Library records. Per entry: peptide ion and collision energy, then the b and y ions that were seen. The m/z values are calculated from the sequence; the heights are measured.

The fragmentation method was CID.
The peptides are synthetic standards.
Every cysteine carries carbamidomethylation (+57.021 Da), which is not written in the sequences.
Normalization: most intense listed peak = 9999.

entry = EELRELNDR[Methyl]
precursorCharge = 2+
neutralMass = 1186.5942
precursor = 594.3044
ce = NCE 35
| MZ | relative abundance | annotation |
| --- | --- | --- |
| 189.135 | 1400 | y1 |
| 304.162 | 100 | y2 |
| 408.720 | 100 | y6++ |
| 418.204 | 400 | y3 |
| 465.262 | 9999 | y7++ |
| 528.278 | 300 | b4 |
| 529.783 | 1999 | y8++ |
| 531.289 | 900 | y4 |
| 657.320 | 300 | b5 |
| 660.331 | 1000 | y5 |
| 770.404 | 100 | b6 |
| 884.447 | 200 | b7 |
| 999.474 | 3999 | b8 |

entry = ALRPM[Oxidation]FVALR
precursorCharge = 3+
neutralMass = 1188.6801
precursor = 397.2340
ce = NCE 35
| MZ | relative abundance | annotation |
| --- | --- | --- |
| 171.118 | 200 | b3++ |
| 175.119 | 200 | y1 |
| 185.128 | 1100 | b2 |
| 219.645 | 200 | b4++ |
| 229.658 | 500 | y4++ |
| 288.203 | 900 | y2 |
| 293.163 | 2600 | b5++ |
| 303.192 | 500 | y5++ |
| 341.230 | 1800 | b3 |
| 359.240 | 9101 | y3 |
| 366.697 | 2400 | b6++ |
| 376.710 | 500 | y6++ |
| 416.231 | 5400 | b7++ |
| 425.236 | 3000 | y7++ |
| 451.749 | 1200 | b8++ |
| 458.309 | 2500 | y4 |
| 503.287 | 9999 | y8++ |
| 508.292 | 200 | b9++ |
| 559.829 | 2300 | y9++ |
| 585.318 | 1000 | b5 |
| 605.377 | 1500 | y5 |
| 732.386 | 1500 | b6 |

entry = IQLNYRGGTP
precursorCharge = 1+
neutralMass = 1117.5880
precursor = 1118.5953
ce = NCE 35
| MZ | relative abundance | annotation |
| --- | --- | --- |
| 355.234 | 306 | b3 |
| 469.277 | 612 | b4 |
| 487.262 | 612 | y5 |
| 632.340 | 2142 | b5 |
| 650.326 | 1837 | y6 |
| 764.369 | 816 | y7 |
| 788.441 | 9999 | b6 |
| 845.463 | 1327 | b7 |
| 877.453 | 1632 | y8 |
| 902.484 | 1632 | b8 |
| 1003.532 | 9491 | b9 |
| 1005.511 | 714 | y9 |

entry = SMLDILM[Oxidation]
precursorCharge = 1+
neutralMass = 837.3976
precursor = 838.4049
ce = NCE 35
| MZ | relative abundance | annotation |
| --- | --- | --- |
| 279.137 | 1500 | y2 |
| 332.164 | 300 | b3 |
| 392.221 | 800 | y3 |
| 447.191 | 2400 | b4 |
| 507.248 | 1500 | y4 |
| 560.275 | 7099 | b5 |
| 620.332 | 2300 | y5 |
| 673.359 | 9999 | b6 |
| 751.373 | 400 | y6 |

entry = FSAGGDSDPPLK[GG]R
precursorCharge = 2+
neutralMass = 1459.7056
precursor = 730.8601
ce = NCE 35
| MZ | relative abundance | annotation |
| --- | --- | --- |
| 363.166 | 300 | b4 |
| 417.257 | 600 | y2 |
| 530.341 | 100 | y3 |
| 535.215 | 700 | b6 |
| 578.291 | 800 | y10++ |
| 613.810 | 1800 | y11++ |
| 622.247 | 400 | b7 |
| 627.394 | 600 | y4 |
| 657.326 | 500 | y12++ |
| 724.446 | 9999 | y5 |
| 737.274 | 500 | b8 |
| 839.473 | 700 | y6 |
| 926.505 | 1100 | y7 |
| 1041.532 | 400 | y8 |
| 1044.463 | 300 | b11 |
| 1098.554 | 400 | y9 |
| 1155.575 | 300 | y10 |
| 1226.612 | 100 | y11 |
| 1286.601 | 600 | b12 |
| 1313.644 | 100 | y12 |

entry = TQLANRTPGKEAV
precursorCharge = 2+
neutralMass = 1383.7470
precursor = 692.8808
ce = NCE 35
| MZ | relative abundance | annotation |
| --- | --- | --- |
| 230.114 | 1999 | b2 |
| 343.198 | 1400 | b3 |
| 414.235 | 400 | b4 |
| 446.261 | 500 | y4 |
| 503.282 | 200 | y5 |
| 521.786 | 200 | y10++ |
| 528.278 | 200 | b5 |
| 534.301 | 1999 | b10++ |
| 578.328 | 2400 | y11++ |
| 598.823 | 9999 | b11++ |
| 600.335 | 6699 | y6 |
| 634.341 | 8798 | b12++ |
| 642.357 | 400 | y12++ |
| 684.379 | 5698 | b6 |
| 701.383 | 700 | y7 |
| 785.426 | 8300 | b7 |
| 857.484 | 900 | y8 |
| 882.479 | 100 | b8 |
| 939.501 | 1000 | b9 |
| 971.527 | 1400 | y9 |
| 1042.564 | 2099 | y10 |
| 1067.596 | 2099 | b10 |
| 1155.648 | 2199 | y11 |

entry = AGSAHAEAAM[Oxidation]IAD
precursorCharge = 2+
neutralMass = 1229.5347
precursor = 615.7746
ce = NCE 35
| MZ | relative abundance | annotation |
| --- | --- | --- |
| 205.082 | 300 | y2 |
| 318.166 | 400 | y3 |
| 457.195 | 3200 | b10++ |
| 465.201 | 500 | y4 |
| 495.231 | 100 | b6 |
| 513.737 | 5497 | b11++ |
| 536.238 | 200 | y5 |
| 549.256 | 9999 | b12++ |
| 551.745 | 100 | y11++ |
| 607.276 | 600 | y6 |
| 624.274 | 400 | b7 |
| 695.311 | 600 | b8 |
| 766.348 | 900 | b9 |
| 913.383 | 2400 | b10 |
| 1026.467 | 1100 | b11 |

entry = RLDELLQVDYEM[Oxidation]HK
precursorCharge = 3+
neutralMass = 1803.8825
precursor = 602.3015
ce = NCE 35
| MZ | relative abundance | annotation |
| --- | --- | --- |
| 270.192 | 100 | b2 |
| 284.172 | 500 | y2 |
| 314.177 | 500 | b5++ |
| 362.160 | 1600 | y5++ |
| 370.719 | 2300 | b6++ |
| 385.219 | 1100 | b3 |
| 419.674 | 900 | y6++ |
| 431.207 | 800 | y3 |
| 434.748 | 600 | b7++ |
| 469.208 | 2600 | y7++ |
| 484.282 | 400 | b8++ |
| 514.262 | 1600 | b4 |
| 533.237 | 1100 | y8++ |
| 541.796 | 600 | b9++ |
| 560.250 | 1400 | y4 |
| 589.779 | 900 | y9++ |
| 623.327 | 200 | b10++ |
| 627.346 | 9999 | b5 |
| 646.321 | 300 | y10++ |
| 687.849 | 200 | b11++ |
| 710.842 | 500 | y11++ |
| 723.313 | 2500 | y5 |
| 740.430 | 6000 | b6 |
| 761.366 | 200 | b12++ |
| 768.356 | 200 | y12++ |
| 829.896 | 900 | b13++ |
| 838.340 | 7201 | y6 |
| 868.489 | 6401 | b7 |
| 937.408 | 5000 | y7 |
| 967.557 | 1100 | b8 |
| 1065.467 | 1000 | y8 |
| 1082.584 | 1200 | b9 |
| 1521.725 | 200 | b12 |

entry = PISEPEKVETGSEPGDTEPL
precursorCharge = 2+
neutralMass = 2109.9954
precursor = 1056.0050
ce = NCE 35
| MZ | relative abundance | annotation |
| --- | --- | --- |
| 358.197 | 200 | y3 |
| 427.219 | 300 | b4 |
| 653.314 | 300 | b6 |
| 728.346 | 8700 | y7 |
| 729.852 | 500 | y14++ |
| 769.373 | 200 | b15++ |
| 781.409 | 600 | b7 |
| 794.373 | 200 | y15++ |
| 826.886 | 800 | b16++ |
| 842.899 | 800 | y16++ |
| 857.389 | 1200 | y8 |
| 877.410 | 500 | b17++ |
| 880.477 | 1100 | b8 |
| 907.421 | 600 | y17++ |
| 941.931 | 8398 | b18++ |
| 944.421 | 600 | y9 |
| 950.937 | 700 | y18++ |
| 990.458 | 900 | b19++ |
| 1001.442 | 1000 | y10 |
| 1007.479 | 200 | y19++ |
| 1009.520 | 1899 | b9 |
| 1102.490 | 1100 | y11 |
| 1110.568 | 1400 | b10 |
| 1167.589 | 700 | b11 |
| 1231.532 | 700 | y12 |
| 1254.621 | 1400 | b12 |
| 1330.601 | 200 | y13 |
| 1383.664 | 9999 | b13 |
| 1458.696 | 300 | y14 |
| 1480.717 | 200 | b14 |
| 1537.738 | 200 | b15 |
| 1652.765 | 700 | b16 |
| 1684.791 | 800 | y16 |
| 1753.813 | 400 | b17 |
| 1882.855 | 2400 | b18 |

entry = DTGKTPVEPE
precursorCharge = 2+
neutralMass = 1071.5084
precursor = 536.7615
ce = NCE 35
| MZ | relative abundance | annotation |
| --- | --- | --- |
| 217.082 | 300 | b2 |
| 245.113 | 5800 | y2 |
| 374.156 | 400 | y3 |
| 402.198 | 600 | b4 |
| 414.709 | 100 | b8++ |
| 428.724 | 200 | y8++ |
| 463.235 | 400 | b9++ |
| 473.224 | 200 | y4 |
| 479.248 | 500 | y9++ |
| 503.246 | 700 | b5 |
| 570.277 | 400 | y5 |
| 671.325 | 800 | y6 |
| 699.367 | 1100 | b7 |
| 799.420 | 100 | y7 |
| 828.410 | 9999 | b8 |
| 856.441 | 1300 | y8 |

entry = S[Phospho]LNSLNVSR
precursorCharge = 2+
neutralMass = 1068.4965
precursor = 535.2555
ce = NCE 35
| MZ | relative abundance | annotation |
| --- | --- | --- |
| 175.119 | 800 | y1 |
| 262.151 | 6298 | y2 |
| 281.090 | 1899 | b2 |
| 361.219 | 3601 | y3 |
| 395.133 | 2099 | b3 |
| 451.756 | 300 | y8++ |
| 475.262 | 9999 | y4 |
| 482.165 | 1600 | b4 |
| 588.346 | 3000 | y5 |
| 595.249 | 3300 | b5 |
| 675.378 | 5297 | y6 |
| 709.292 | 1400 | b6 |
| 789.421 | 4499 | y7 |
| 808.360 | 2600 | b7 |
| 895.392 | 400 | b8 |